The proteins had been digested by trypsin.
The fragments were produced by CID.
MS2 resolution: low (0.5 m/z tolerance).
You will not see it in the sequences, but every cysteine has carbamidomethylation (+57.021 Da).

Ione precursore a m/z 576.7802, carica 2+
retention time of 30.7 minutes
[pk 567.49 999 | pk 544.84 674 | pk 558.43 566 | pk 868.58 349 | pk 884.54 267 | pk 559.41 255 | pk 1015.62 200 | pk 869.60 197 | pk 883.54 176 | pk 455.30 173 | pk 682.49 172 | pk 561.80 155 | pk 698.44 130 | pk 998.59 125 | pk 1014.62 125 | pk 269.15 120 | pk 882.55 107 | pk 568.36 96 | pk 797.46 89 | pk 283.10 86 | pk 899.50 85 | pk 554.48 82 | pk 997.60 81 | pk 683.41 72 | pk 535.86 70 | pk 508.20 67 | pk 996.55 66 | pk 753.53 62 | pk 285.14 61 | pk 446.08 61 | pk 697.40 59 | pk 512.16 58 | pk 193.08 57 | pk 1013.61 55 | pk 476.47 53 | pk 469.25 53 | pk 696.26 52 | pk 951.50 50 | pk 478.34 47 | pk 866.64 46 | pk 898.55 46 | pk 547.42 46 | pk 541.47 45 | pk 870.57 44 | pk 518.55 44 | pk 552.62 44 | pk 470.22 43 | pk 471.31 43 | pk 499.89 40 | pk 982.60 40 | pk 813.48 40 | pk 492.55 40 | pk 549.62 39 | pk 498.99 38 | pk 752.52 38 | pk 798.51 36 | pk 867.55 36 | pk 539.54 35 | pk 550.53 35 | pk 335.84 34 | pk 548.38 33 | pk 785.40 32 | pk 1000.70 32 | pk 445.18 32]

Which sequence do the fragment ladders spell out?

In neutral form, the 2+ precursor at m/z 576.7802 has a mass of 1151.546 Da.

y ions, from the C-terminus, starting at water plus a proton (19.018):
y 455.30: +436.28 = an unread stretch
y 682.49: +227.19 = a gap (could be A + R, or K/Q + V, or L/I + N, in either order)
y 797.46: +114.97 = D
y 868.58: +71.12 = A
y 1015.62: +147.04 = possibly F, or M(+15.99)
From the end of the y ladder to the whole peptide (MH+): 136.93 = H

The b ladder begins at 1.007 (a proton) and is read from the N-terminus:
b2 285.14: +284.13 = a gap (could be F + H, or H + M(+15.99), or K/Q + R, in either order)
b 471.31: +186.17 = a gap (could be W, or A + D, or E + G, or S + V, in either order)
b 698.44: +227.13 = a gap (could be A + R, or K/Q + V, or L/I + N, in either order)
b 785.40: +86.96 = S
b 899.50: +114.10 = N
b 998.59: +99.09 = V
Last b ion to MH+ minus water: 135.95 = an unread stretch

Combined: H<gap 147.04>AD<gap 227.13>SNV<gap 135.95>. These steps give only the mass of each gap.

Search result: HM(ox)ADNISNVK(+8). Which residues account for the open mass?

147.04 = M(ox) (calculated 147.035)
227.13 = NI (calculated 227.127)
135.95 = K(+8) (calculated 136.109)
Whole peptide: calculated 1151.548 Da, measured 1151.546.

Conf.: firm
Peak annotations: b2+ at 285.14, y4+ at 455.30, b4+ at 471.31, prec-H2O++ at 567.49, y6+ at 682.49, y6+ isotope at 683.41, b6+ at 698.44, b7+ at 785.40, y7+ at 797.46, y7+ isotope at 798.51, y8+ at 868.58, y8+ isotope at 869.60, b8+ at 899.50, y9-H2O+ at 997.60, b9+ at 998.59, y9+ at 1015.62